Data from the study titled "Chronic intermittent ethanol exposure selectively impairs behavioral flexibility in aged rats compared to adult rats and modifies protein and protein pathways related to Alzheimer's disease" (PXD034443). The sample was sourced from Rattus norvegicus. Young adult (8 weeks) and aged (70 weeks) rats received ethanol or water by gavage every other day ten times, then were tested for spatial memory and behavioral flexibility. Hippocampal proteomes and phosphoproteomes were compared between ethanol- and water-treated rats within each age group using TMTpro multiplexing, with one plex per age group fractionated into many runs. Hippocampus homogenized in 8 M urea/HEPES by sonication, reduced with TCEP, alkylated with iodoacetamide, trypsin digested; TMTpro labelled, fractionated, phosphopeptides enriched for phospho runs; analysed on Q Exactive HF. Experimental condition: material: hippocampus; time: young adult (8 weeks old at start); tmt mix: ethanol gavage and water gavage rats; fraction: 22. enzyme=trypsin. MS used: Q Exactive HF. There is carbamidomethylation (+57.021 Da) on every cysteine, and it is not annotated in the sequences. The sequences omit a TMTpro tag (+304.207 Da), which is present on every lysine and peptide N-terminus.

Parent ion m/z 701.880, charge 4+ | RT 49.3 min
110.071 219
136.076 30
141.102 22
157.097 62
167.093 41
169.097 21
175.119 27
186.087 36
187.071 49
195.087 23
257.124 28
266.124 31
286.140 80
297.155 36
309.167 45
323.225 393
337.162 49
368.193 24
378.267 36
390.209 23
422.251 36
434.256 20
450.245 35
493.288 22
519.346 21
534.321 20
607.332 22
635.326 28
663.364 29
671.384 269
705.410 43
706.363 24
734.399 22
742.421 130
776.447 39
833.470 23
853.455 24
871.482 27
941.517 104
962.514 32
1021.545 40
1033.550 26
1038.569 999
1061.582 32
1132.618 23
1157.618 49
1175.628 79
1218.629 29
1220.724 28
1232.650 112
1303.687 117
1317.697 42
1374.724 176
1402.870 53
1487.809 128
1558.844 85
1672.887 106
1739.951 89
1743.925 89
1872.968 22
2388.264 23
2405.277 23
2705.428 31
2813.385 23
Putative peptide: VGELTQEANALAAGHPAQAPAINTR
Est. probability: 0.99
Close rivals: none found
Elemental formula: C114[13C]7H199N35[15N]2O39 | Intensity explained: 70% | Source protein: Spectrin beta chain, non-erythrocytic 2 (Sptbn2, Q9QWN8) | Position in protein: 1015-1039 | Taxon: Rattus norvegicus | Measured neutral mass: 2803.491 Da | Order not fixed by the main ion series: V1-Q6, A17-Q18, P20-I22, N23-T24
Explained peaks: 1038.57 (y10) | 671.38 (y6) | 110.07 (H immonium) | 1374.72 (y14) | 742.42 (y7) | 1487.81 (y15) | 1303.69 (y13) | 1232.65 (y12) | 1672.89 (y17) | 941.52 (y9) | 1743.93 (y18) | 1558.84 (y16) | 1175.63 (y11) | 1157.62 (y11-H2O) | 187.07 (internal-GE) | 337.16 (internal-AAGH) | 1317.70 (b10) | 167.09 (internal-GH-CO) | 1021.55 (y10-NH3) | 297.16 (internal-PAQ) | 186.09 (internal-AN) | 1061.58 (b7) | 266.12 (internal-AGH) | 257.12 (internal-ANA) | 175.12 (y1) | 368.19 (internal-PAQA) | 853.46 (y8-NH3) | 195.09 (internal-GH) | 1132.62 (b8) | 390.21 (y3) | 1872.97 (y19) | 141.10 (internal-PA-CO) | 169.10 (internal-PA)